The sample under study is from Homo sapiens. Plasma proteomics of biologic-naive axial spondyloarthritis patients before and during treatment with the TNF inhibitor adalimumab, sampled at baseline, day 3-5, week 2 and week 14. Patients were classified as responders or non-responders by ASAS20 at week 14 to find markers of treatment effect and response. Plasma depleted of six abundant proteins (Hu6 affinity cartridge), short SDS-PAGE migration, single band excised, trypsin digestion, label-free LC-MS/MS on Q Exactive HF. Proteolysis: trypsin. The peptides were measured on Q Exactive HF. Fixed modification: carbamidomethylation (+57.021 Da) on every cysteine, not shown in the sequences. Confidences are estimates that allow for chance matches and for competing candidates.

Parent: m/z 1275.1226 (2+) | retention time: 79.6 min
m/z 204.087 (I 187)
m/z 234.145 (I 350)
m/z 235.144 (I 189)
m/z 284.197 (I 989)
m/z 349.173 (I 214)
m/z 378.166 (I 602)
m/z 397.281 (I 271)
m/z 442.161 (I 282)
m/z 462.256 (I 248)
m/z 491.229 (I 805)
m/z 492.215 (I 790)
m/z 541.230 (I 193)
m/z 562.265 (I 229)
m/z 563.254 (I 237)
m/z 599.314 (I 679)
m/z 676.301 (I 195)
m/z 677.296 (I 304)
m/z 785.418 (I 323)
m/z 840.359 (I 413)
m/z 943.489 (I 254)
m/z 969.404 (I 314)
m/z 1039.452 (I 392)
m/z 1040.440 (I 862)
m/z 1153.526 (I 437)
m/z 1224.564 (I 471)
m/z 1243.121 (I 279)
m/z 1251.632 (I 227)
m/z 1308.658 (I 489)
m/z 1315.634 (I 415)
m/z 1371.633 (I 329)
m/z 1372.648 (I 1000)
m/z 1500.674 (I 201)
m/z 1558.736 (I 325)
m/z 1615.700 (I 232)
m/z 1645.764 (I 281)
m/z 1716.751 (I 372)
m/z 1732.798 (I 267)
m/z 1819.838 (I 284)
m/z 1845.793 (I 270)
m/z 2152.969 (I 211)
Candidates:
1. GLLIFDASSSWGPQM(+15.99)SASVHLDSK (confident)
Theoretical neutral mass: 2548.2268 Da
Share of listed intensity explained: 46%
Bond coverage: 14 of 23
Taxon: Homo sapiens
Stretches of unproven order: G1-L3, F5-A7, P13-M15, S16-A17, S18-V19, S23-K24
Peak labels:
234.145 y2
284.197 b3
349.173 y3
397.281 b4
462.256 y4
599.314 y5
785.418 y7
943.489 y9
1243.121 precursor-CH4SO++
1251.632 y12-CH4SO
1308.658 y13-CH4SO
1315.634 y12
1372.648 y13
1558.736 y14
1645.764 y15
1732.798 y16
1819.838 y17
2152.969 y20